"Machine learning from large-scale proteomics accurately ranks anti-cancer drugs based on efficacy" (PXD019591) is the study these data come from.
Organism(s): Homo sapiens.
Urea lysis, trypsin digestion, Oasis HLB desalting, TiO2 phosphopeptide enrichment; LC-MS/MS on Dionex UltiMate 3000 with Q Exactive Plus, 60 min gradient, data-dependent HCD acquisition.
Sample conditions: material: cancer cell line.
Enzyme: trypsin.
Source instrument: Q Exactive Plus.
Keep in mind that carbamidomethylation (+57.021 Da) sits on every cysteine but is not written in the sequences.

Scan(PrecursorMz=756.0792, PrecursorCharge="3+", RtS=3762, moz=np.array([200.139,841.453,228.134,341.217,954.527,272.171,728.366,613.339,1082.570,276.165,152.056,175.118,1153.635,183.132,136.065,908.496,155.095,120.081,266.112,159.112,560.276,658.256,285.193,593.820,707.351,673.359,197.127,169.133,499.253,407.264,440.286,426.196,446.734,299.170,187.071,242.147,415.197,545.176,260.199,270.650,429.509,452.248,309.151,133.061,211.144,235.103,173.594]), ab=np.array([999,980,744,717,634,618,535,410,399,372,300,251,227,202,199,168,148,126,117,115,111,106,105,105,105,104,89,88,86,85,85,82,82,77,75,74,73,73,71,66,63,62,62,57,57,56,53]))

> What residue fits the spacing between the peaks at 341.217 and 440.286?
The spacing comes out at 99.069. That corresponds to valine (V), residue mass 99.068.

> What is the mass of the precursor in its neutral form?
(m/z − 1.00728) × 3 = 2265.216 Da.

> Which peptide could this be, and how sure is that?
NILVGTTGPIM[Oxidation]AQLLDNNLPR
Conf.: 99%

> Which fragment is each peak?
y1 (175.118), a2 (200.139), internal-PI (211.144), b2 (228.134), internal-QL (242.147), y2 (272.171), b3 (341.217), internal-GPIM[Oxidation] (415.197), b4 (440.286), y5 (613.339), y6 (728.366), y7 (841.453), y8 (954.527), y10 (1153.635)

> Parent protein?
Ubiquitin-associated protein 1 (UBAP1, Q9NZ09), residues 182 to 202.

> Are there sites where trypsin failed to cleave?
No.

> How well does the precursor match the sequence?
The m/z should be 756.0790 in theory, so the error is +0.3 ppm.